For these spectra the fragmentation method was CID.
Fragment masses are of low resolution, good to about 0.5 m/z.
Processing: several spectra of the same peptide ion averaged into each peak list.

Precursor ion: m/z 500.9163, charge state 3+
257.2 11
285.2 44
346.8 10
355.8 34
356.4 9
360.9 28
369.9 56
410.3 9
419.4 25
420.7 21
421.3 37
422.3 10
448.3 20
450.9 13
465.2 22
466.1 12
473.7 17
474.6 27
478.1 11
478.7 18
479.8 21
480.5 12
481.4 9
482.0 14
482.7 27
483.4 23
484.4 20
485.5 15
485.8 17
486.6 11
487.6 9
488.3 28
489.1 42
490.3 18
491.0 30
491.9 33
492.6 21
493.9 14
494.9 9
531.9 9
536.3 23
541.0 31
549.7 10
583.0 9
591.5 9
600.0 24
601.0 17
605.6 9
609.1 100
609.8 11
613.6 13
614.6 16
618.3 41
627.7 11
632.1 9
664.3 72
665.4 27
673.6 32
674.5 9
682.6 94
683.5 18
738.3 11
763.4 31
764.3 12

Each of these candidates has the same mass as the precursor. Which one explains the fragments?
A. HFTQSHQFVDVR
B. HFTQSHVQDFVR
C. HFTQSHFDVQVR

B
b and y ions matched to peaks: 13 for A, 17 for B and 12 for C.

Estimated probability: 0.99
Matched peaks: {"257.2": "a2 or y2-NH3", "285.2": "b2", "369.9": "b6(2+)", "419.4": "b7(2+)", "421.3": "y3", "422.3": "y3+i", "450.9": "y7(2+)", "483.4": "b8(2+)", "536.3": "y4", "541.0": "b9(2+)", "609.1": "y10(2+)", "664.3": "y5", "665.4": "y5+i", "682.6": "y11(2+)", "738.3": "b6", "763.4": "y6", "764.3": "y6+i"}